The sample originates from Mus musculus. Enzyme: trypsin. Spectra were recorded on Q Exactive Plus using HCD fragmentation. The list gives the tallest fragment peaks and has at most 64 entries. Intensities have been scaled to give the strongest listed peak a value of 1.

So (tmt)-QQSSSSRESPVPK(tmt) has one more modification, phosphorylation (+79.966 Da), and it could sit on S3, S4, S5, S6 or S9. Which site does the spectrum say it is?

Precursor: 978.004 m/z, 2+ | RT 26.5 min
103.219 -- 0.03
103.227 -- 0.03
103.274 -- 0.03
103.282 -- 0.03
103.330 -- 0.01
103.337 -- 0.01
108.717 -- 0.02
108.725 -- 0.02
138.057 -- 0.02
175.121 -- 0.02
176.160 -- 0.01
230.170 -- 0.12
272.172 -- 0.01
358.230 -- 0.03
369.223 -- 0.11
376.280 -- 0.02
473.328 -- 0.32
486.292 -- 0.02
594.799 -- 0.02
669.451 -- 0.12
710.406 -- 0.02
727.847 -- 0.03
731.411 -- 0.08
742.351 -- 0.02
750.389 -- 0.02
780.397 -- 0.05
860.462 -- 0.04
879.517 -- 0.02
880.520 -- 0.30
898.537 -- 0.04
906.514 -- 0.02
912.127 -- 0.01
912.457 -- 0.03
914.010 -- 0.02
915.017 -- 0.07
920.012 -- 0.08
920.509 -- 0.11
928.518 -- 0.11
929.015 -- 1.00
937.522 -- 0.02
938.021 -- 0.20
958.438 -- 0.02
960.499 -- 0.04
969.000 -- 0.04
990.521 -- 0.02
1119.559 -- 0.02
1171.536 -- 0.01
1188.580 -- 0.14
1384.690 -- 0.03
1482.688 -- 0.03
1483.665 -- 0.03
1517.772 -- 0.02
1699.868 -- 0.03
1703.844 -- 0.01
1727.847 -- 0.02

The location is S9: (tmt)-QQSSSSRES(ph)PVPK(tmt). The assignment to S9 agrees with b7 at 990.521 and b8 at 1119.559, while the assignment to S6 does not. Localization to S9 is in line with b7 at 990.521 and b8 at 1119.559; localization to S5 is not. With the modification on S9 there is a fit to b7 at 990.521 and b8 at 1119.559; with it on S4 there is not.

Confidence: 0.99
Assignments: 929.015 -> p-H3PO4 2+, 473.328 -> y2, 1188.580 -> b9-H3PO4, 669.451 -> y4, 230.170 -> intact tag, 969.000 -> p-H2O 2+, 1482.688 -> b11, 358.230 -> b1, 1384.690 -> b11-H3PO4, 594.799 -> b9-H3PO4 2+, 376.280 -> y1, 1119.559 -> b8, 486.292 -> b2, 990.521 -> b7